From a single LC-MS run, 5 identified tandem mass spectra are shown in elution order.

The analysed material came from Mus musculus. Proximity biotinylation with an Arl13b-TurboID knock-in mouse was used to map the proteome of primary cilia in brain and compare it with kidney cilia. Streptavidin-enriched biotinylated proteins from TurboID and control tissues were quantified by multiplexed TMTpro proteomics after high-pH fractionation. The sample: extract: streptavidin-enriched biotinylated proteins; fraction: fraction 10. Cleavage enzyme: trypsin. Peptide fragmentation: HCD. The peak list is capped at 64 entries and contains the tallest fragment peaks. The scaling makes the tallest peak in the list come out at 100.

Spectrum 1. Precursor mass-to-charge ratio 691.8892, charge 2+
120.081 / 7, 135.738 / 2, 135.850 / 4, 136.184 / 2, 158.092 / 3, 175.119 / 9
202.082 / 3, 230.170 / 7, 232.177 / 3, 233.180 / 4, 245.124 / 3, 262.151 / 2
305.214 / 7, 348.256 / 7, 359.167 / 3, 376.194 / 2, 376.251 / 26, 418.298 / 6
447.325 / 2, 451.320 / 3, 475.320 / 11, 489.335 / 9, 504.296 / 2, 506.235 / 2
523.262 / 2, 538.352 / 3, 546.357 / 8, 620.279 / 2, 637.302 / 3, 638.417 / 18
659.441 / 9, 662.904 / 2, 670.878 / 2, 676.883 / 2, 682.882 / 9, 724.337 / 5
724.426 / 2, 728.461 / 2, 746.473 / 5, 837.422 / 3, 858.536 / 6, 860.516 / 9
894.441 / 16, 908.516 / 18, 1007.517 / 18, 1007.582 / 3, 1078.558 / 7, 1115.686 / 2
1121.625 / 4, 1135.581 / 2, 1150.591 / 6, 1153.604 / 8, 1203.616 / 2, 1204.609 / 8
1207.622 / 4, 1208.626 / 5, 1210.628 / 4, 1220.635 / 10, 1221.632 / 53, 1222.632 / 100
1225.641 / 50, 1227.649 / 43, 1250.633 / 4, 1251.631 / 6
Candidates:
1) (+304.21)-ALGLSNFNSR | confident
Intensity explained: 30%
Cleavages seen: 9 of 9
Measured neutral mass: 1381.764 Da
Order not fixed by the main ion series: none
Annotated peaks:
m/z 120.081: F immonium
m/z 158.092: y(1)-17
m/z 175.119: y(1)
m/z 245.124: y(2)-17
m/z 262.151: y(2)
m/z 305.214: tag ion
m/z 348.256: a(1)
m/z 359.167: y(3)-17
m/z 376.194: y(3)
m/z 376.251: b(1)
m/z 489.335: b(2)
m/z 506.235: y(4)-17
m/z 523.262: y(4)
m/z 546.357: b(3)
m/z 620.279: y(5)-17
m/z 637.302: y(5)
m/z 659.441: b(4)
m/z 682.882: parent-18^2
m/z 724.337: y(6)
m/z 728.461: b(5)-18
m/z 746.473: b(5)
m/z 837.422: y(7)
m/z 860.516: b(6)
m/z 894.441: y(8)
m/z 1007.517: y(9)
m/z 1007.582: b(7)
m/z 1121.625: b(8)

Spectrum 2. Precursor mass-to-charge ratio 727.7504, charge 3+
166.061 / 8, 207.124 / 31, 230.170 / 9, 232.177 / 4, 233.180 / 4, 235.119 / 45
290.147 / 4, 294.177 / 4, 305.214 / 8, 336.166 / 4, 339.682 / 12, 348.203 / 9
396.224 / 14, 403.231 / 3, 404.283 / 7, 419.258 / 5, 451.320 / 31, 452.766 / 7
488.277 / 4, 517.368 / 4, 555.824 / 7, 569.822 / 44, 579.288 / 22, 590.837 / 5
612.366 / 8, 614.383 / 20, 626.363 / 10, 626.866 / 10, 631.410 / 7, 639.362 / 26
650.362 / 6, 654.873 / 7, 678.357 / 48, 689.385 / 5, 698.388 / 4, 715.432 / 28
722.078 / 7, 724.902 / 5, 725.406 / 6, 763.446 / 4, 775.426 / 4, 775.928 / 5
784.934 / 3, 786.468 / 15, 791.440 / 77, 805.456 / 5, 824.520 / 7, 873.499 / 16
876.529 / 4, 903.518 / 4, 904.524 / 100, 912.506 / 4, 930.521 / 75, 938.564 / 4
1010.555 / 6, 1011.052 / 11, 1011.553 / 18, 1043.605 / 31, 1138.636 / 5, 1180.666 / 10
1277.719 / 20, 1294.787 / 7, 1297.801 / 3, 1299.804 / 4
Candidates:
1) (+304.21)-NC(+57.02)VILPHIGSATYK(+304.21) | confident
Intensity explained: 81%
Cleavages seen: 13 of 13
Measured neutral mass: 2180.229 Da
Order not fixed by the main ion series: none
Annotated peaks:
m/z 207.124: internal-PH-28
m/z 235.119: internal-PH
m/z 305.214: tag ion
m/z 348.203: internal-LPH
m/z 419.258: b(1)
m/z 451.320: y(1)
m/z 569.822: b(7)^2
m/z 579.288: b(2)
m/z 590.837: y(8)^2
m/z 614.383: y(2)
m/z 626.363: b(8)^2
m/z 626.866: b(8)^2 13C
m/z 639.362: y(9)^2
m/z 650.362: a(3)
m/z 654.873: b(9)^2
m/z 678.357: b(3)
m/z 689.385: b(10)-18^2
m/z 698.388: b(10)^2
m/z 715.432: y(3)
m/z 722.078: parent-17^3
m/z 724.902: b(11)-18^2
m/z 725.406: b(11)-18^2 13C
m/z 763.446: a(4)
m/z 775.426: b(12)-18^2
m/z 775.928: b(12)-18^2 13C
m/z 786.468: y(4)
m/z 791.440: b(4)
m/z 873.499: y(5)
m/z 876.529: a(5)
m/z 904.524: b(5)
m/z 912.506: y(6)-18
m/z 930.521: y(6)
m/z 1043.605: y(7)
m/z 1138.636: b(7)
m/z 1180.666: y(8)
m/z 1277.719: y(9)

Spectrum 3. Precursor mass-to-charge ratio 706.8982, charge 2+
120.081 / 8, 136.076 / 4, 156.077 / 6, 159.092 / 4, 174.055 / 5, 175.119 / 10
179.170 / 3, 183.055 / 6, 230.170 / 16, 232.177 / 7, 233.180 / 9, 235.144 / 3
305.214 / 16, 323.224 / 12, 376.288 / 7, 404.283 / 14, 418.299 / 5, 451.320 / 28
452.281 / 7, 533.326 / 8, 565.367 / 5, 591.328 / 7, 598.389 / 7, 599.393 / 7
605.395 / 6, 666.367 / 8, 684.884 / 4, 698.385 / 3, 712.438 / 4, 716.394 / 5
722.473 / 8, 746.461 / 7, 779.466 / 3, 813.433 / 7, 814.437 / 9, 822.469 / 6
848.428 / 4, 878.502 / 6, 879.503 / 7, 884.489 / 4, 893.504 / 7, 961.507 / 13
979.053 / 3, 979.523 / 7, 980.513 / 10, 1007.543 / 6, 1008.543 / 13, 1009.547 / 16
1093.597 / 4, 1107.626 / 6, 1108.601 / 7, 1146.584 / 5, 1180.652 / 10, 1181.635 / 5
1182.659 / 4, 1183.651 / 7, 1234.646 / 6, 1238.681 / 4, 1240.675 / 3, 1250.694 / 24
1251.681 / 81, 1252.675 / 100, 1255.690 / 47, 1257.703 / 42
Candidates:
1) (+304.21)-FLQEALTMR | fairly confident
Intensity explained: 13%
Cleavages seen: 6 of 8
Measured neutral mass: 1411.782 Da
Order not fixed by the main ion series: Q3-E4, L6-T7
Annotated peaks:
m/z 120.081: F immonium
m/z 175.119: y(1)
m/z 305.214: tag ion
m/z 452.281: b(1)
m/z 565.367: b(2)
m/z 591.328: y(5)
m/z 698.385: parent-17^2
m/z 822.469: b(4)
m/z 848.428: y(7)
m/z 893.504: b(5)
m/z 961.507: y(8)
m/z 1107.626: b(7)
m/z 1238.681: b(8)

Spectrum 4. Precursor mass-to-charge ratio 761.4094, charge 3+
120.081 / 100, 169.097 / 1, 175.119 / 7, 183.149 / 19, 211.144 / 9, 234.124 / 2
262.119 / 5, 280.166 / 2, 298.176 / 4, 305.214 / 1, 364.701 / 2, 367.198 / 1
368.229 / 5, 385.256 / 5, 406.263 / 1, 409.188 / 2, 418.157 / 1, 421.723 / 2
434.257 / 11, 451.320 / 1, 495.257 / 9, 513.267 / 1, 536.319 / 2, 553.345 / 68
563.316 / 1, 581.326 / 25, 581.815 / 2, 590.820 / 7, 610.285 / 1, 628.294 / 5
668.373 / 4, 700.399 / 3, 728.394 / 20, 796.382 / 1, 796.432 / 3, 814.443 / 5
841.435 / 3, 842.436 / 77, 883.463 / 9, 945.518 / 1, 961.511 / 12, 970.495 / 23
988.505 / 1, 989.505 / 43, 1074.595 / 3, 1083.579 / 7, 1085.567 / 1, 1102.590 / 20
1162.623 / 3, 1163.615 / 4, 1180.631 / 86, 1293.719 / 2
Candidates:
1) (+304.21)-EFFNFLPLSSQDPAPIR | confident
Intensity explained: 96%
Cleavages seen: 14 of 16
Measured neutral mass: 2281.206 Da
Order not fixed by the main ion series: P13-A14, P15-I16
Annotated peaks:
m/z 120.081: F immonium
m/z 169.097: internal-PA
m/z 175.119: y(1)
m/z 183.149: internal-LP-28
m/z 211.144: internal-LP
m/z 234.124: internal-FN-28
m/z 262.119: internal-FN
m/z 280.166: internal-PLS-18
m/z 298.176: internal-PLS
m/z 305.214: tag ion
m/z 368.229: y(3)-17
m/z 385.256: y(3)
m/z 406.263: a(1)
m/z 409.188: internal-FFN
m/z 418.157: internal-SSQD
m/z 434.257: b(1)
m/z 513.267: internal-PLSSQ
m/z 536.319: y(5)-17
m/z 553.345: y(5)
m/z 563.316: b(2)-18
m/z 581.326: b(2)
m/z 581.815: y(11)-18^2
m/z 590.820: y(11)^2
m/z 628.294: internal-PLSSQD
m/z 668.373: y(6)
m/z 700.399: a(3)
m/z 728.394: b(3)
m/z 796.432: y(7)
m/z 814.443: a(4)
m/z 842.436: b(4)
m/z 883.463: y(8)
m/z 961.511: a(5)
m/z 970.495: y(9)
m/z 989.505: b(5)
m/z 1074.595: a(6)
m/z 1083.579: y(10)
m/z 1085.567: b(6)-17
m/z 1102.590: b(6)
m/z 1162.623: y(11)-18
m/z 1163.615: y(11)-17
m/z 1180.631: y(11)
m/z 1293.719: y(12)

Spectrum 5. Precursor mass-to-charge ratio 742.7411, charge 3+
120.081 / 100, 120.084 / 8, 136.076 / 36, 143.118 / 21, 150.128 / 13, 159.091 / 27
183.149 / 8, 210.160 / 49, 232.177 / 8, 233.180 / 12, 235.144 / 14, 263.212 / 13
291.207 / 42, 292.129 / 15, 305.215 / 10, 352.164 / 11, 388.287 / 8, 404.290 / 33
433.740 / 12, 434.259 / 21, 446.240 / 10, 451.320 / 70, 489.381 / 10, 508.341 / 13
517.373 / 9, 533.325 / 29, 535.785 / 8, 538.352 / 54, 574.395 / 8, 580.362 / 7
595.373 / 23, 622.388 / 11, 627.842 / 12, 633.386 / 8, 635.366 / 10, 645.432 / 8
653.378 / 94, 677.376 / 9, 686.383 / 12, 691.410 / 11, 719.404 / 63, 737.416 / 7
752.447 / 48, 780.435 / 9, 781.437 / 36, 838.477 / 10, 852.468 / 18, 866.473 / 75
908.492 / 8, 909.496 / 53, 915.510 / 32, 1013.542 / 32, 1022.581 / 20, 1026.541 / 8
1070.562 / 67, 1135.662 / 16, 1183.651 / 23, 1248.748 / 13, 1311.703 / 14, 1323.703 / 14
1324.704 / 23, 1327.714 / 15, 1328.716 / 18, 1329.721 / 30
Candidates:
1) (+304.21)-EVWFFGLQYVDSK(+304.21) | confident
Intensity explained: 57%
Cleavages seen: 12 of 12
Measured neutral mass: 2225.201 Da
Order not fixed by the main ion series: none
Annotated peaks:
m/z 120.081: F immonium
m/z 136.076: Y immonium
m/z 159.091: W immonium
m/z 292.129: internal-QY
m/z 305.215: tag ion
m/z 352.164: internal-FFG
m/z 434.259: b(1)
m/z 446.240: internal-FGLQ
m/z 451.320: y(1)
m/z 533.325: b(2)
m/z 538.352: y(2)
m/z 635.366: y(3)-18
m/z 653.378: y(3)
m/z 691.410: a(3)
m/z 719.404: b(3)
m/z 752.447: y(4)
m/z 838.477: a(4)
m/z 866.473: b(4)
m/z 915.510: y(5)
m/z 1013.542: b(5)
m/z 1026.541: y(6)-17
m/z 1070.562: b(6)
m/z 1183.651: b(7)
m/z 1311.703: b(8)